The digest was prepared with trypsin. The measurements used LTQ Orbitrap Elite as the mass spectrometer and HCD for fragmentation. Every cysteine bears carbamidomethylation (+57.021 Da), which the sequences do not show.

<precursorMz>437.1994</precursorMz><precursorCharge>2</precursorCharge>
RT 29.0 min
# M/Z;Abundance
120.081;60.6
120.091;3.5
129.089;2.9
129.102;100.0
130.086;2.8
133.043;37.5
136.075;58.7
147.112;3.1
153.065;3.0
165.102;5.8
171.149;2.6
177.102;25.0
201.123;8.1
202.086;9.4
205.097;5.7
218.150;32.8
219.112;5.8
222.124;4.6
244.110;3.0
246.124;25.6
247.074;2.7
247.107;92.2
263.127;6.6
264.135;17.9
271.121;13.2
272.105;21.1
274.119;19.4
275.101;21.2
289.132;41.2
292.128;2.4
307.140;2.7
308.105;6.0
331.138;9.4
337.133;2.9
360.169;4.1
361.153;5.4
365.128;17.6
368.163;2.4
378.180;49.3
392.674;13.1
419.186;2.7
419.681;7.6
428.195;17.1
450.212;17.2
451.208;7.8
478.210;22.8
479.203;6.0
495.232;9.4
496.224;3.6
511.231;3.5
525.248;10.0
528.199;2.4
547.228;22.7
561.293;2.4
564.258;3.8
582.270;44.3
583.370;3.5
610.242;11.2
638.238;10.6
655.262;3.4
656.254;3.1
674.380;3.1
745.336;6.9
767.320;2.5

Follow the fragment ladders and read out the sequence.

The precursor at m/z 437.1994, charge 2+, has a neutral mass of 872.384 Da.

The y-ion series, read from the C-terminus, with a start of 19.018 (water plus a proton):
y2 218.150: +199.132 = a gap that may be A + K (this step gives no order)
y3 378.180: +160.030 = C(+57.02)
y4 525.248: +147.068 = F
y5 582.270: +57.022 = G
y6 745.336: +163.066 = Y
How far from the last y ion to MH+? 128.06 = Q

b series, reading in from the N-terminus, initial value a proton (1.007):
b2 292.128: +291.121 = a gap that may be Q + Y (this step gives no order)
b4 496.224: +204.096 = a gap that may be F + G (this step gives no order)
b5 656.254: +160.030 = C(+57.02)
Gap between the last b ion and the whole peptide (MH+, less water): 199.13 = a gap that may be A + K (this step gives no order)

From these steps alone: QYGFC{199.132}.

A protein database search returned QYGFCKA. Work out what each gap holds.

199.132 = KA (calculated 199.132)
The whole peptide comes to 872.385 Da, against 872.384 measured.

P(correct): 0.99
Peak assignments: 120.08 = immonium F, 136.08 = immonium Y, 378.18 = y3, 582.27 = y5, 289.13 = int(CK), 133.04 = immonium C(cam), 218.15 = y2, 177.10 = int(GF-CO), 478.21 = b4-H2O, 275.10 = b2-NH3, 274.12 = b2-H2O, 264.14 = a2, 365.13 = int(GFC), 428.20 = p-H2O^2, 392.67 = b6^2, 638.24 = b5-H2O, 525.25 = y4, 331.14 = b3-H2O, 201.12 = y2-NH3, 745.34 = y6, 263.13 = y4^2, 308.11 = int(FC), 205.10 = int(GF), 361.15 = y3-NH3, 360.17 = y3-H2O, 496.22 = b4, 656.25 = b5, 767.32 = b6-NH3, 368.16 = int(YGF), 292.13 = b2